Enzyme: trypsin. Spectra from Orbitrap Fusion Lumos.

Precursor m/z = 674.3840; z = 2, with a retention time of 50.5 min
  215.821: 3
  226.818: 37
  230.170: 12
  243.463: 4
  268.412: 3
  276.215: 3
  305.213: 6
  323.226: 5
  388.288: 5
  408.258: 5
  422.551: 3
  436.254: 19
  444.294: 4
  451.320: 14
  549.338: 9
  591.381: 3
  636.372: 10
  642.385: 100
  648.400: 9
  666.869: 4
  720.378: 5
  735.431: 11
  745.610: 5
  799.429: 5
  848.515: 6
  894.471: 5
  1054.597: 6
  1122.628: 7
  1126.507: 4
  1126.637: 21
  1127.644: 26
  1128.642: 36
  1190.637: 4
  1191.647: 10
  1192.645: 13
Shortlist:
1. (+304.21)-MLSGGM(+15.99)K(+304.21): 90%
Formula: C45[13C]14H104N10[15N]4O16S2 | Monoisotopic mass: 1346.7547 Da | Mass error: -0.9 ppm | Matched intensity: 47% | Precursor neutral mass: 1346.753 Da
Ions assigned: 305.213 (whole tag) | 408.258 (a1) | 436.254 (b1) | 451.320 (y1) | 549.338 (b2) | 591.381 (y3-CH4SO) | 636.372 (b3) | 642.385 (p-CH4SO++) | 648.400 (y4-CH4SO) | 735.431 (y5-CH4SO) | 799.429 (y5) | 848.515 (y6-CH4SO)